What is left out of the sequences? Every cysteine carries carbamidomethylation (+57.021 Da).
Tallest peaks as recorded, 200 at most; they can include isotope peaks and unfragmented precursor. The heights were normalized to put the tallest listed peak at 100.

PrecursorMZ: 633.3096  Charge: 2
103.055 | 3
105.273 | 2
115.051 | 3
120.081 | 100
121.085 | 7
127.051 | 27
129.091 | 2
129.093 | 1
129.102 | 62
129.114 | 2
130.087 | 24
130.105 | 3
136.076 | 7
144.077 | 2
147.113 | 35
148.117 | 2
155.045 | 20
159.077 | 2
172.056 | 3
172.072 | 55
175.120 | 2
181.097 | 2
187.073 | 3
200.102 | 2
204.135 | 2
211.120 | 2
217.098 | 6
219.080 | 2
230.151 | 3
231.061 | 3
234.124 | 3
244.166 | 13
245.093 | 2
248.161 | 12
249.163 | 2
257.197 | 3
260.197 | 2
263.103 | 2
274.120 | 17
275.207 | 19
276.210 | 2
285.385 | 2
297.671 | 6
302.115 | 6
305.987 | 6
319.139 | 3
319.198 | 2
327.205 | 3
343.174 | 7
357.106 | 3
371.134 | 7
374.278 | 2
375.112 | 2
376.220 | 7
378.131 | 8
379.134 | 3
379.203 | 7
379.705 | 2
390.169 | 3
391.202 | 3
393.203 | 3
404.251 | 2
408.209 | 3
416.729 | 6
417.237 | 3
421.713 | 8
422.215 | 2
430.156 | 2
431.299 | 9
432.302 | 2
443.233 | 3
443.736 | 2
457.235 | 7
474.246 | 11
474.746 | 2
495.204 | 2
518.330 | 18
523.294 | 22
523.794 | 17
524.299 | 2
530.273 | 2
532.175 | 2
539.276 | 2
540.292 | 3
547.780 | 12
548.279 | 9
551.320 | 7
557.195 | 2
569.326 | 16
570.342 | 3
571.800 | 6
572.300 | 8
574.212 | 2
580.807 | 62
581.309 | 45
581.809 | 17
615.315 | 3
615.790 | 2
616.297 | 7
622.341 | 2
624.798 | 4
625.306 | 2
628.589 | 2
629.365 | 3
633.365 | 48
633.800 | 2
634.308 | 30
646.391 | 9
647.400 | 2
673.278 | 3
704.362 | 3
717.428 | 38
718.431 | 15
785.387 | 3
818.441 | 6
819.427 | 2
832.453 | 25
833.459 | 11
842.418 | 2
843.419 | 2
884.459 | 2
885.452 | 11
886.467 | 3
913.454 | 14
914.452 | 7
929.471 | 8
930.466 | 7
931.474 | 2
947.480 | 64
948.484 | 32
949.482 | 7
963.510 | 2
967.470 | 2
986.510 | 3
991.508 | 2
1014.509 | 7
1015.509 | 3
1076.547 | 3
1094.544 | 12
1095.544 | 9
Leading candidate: GNFDDAQSGVKK
Estimated confidence: 0.99
Modifications: none
Elemental formula: C53H84N16O20
Monoisotopic mass: 1264.6048 Da
Error: -0.1 ppm
Matched intensity: 53%
Bond coverage: 10 of 11
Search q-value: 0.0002
Protein's organism: Clostridioides difficile
Order not fixed by the main ion series: G1-N2
Assigned peaks:
* 120.081 = immonium F
* 121.085 = immonium F iso1
* 129.102 = y1-H2O
* 130.087 = y1-NH3
* 130.105 = y1-H2O iso1
* 144.077 = a2
* 147.113 = y1
* 148.117 = y1 iso1
* 155.045 = b2-NH3
* 159.077 = int. DA-CO
* 172.072 = b2
* 187.073 = int. DA
* 200.102 = int. AQ
* 231.061 = int. DD
* 257.197 = y2-H2O
* 263.103 = int. FD
* 275.207 = y2
* 276.210 = y2 iso1
* 302.115 = b3-NH3
* 319.139 = b3
* 374.278 = y3
* 378.131 = int. FDD
* 379.134 = int. FDD iso1
* 408.209 = y8-NH3++
* 416.729 = y8++
* 430.156 = int. DDAQ
* 431.299 = y4
* 432.302 = y4 iso1
* 474.246 = y9++
* 474.746 = y9++ iso1
* 518.330 = y5
* 532.175 = b5-NH3
* 547.780 = y10++
* 548.279 = y10++ iso1
* 624.798 = precursor-NH3++
* 629.365 = y6-NH3
* 646.391 = y6
* 647.400 = y6 iso1
* 717.428 = y7
* 718.431 = y7 iso1
* 832.453 = y8
* 833.459 = y8 iso1
* 929.471 = y9-H2O
* 947.480 = y9
* 948.484 = y9 iso1
* 949.482 = y9 iso2
* 1076.547 = y10-H2O
* 1094.544 = y10
* 1095.544 = y10 iso1

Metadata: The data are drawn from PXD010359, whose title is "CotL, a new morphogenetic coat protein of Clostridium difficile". The sample is from Clostridioides difficile 630. Sample conditions: strain: 630; material: spores; extract: total spore proteins, urea 8 M. Enzyme: trypsin. Fragmentation by HCD; spectra measured on Q Exactive HF.